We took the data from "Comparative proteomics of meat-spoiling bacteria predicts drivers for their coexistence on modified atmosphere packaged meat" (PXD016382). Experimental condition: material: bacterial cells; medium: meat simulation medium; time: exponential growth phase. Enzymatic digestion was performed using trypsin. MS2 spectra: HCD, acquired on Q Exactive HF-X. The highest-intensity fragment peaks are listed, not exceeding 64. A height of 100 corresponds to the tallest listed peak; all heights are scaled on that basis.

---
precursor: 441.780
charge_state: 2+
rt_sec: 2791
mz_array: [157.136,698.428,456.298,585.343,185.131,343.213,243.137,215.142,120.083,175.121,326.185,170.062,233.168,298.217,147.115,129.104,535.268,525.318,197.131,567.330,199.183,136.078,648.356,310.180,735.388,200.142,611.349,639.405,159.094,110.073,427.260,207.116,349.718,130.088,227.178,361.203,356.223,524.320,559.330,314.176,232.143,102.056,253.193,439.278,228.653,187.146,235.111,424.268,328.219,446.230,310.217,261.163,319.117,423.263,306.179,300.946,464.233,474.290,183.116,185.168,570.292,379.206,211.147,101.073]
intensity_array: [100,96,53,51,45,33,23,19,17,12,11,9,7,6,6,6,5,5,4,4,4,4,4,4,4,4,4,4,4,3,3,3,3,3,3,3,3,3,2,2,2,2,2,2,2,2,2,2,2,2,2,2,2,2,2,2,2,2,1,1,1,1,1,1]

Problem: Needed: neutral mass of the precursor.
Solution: Taking the proton mass 1.00728 off the m/z and then multiplying by 2 gives 881.545 Da.

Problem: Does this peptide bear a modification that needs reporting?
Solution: No, none to report.

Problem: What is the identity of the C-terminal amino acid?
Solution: Arginine, written R.

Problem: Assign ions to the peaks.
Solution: 157.136 a2; 698.428 y6; 456.298 y4; 585.343 y5; 185.131 b2; 343.213 y3; 243.137 internal-LE; 215.142 internal-LE-CO; 175.121 y1; 326.185 y3-NH3; 298.217 b3; 567.330 y5-H2O; 199.183 internal-IL-CO; 427.260 b4; 349.718 y6(2+); 227.178 internal-IL; 356.223 internal-ILE; 102.056 E immonium; 228.653 y4(2+); 211.147 internal-LP

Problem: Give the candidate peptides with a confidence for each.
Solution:
1. AILELPAR, probability 99%

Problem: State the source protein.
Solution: YbhB/YbcL family Raf kinase inhibitor-like protein (KII88_00205, A0AB35FVS3, Leuconostoc gelidum), residues 160 to 167 (other genes whose proteins hold it: 1).

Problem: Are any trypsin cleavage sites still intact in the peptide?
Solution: Missed sites: 0.

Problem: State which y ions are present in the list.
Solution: y1, y3, y4, y5 and y6.